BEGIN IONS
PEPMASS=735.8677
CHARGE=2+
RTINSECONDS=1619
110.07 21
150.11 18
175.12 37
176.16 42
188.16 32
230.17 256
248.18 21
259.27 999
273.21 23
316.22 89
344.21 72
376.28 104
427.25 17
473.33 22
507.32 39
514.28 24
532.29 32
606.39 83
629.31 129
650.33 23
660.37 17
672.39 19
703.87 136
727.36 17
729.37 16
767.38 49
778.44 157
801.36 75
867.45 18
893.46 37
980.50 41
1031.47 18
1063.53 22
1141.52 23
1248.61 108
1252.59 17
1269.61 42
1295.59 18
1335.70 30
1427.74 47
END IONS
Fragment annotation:
tag ion 230.17
y5 778.44
precursor-64^2 703.87
b4-64 629.31
y1 376.28
a1 316.22
y3 606.39
b6-64 801.36
b1 344.21
y7 980.50
y2 507.32
y6 893.46
b3-64 514.28
y8-64 1063.53
b8-64 1031.47
b2-64 427.25
precursor-17^2 727.36
ID: (tmt)-NM(ox)SN(deam)GDVMK(tmt) [0.99]
Modified residues: a TMT 6/10/11-plex tag on the N-terminus, oxidation on M2, deamidation on N4 and a TMT 6/10/11-plex tag on K9; Formula: C54[13C]8H105N13[15N]2O21S2; Theoretical neutral mass: 1469.7260 Da; Share of listed intensity explained: 44%; Source protein: Peptidyl-prolyl cis-trans isomerase B (ppiB, P35137); Residues the ladder does not order: G5-D6

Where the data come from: This one is from Bacillus subtilis PY79. The sample: strain: PY79; material: mature spores; extract: high pH reversed-phase peptide fraction; fraction: 1. Proteolysis: trypsin. The mass spectrometer used for acquisition was Orbitrap Fusion.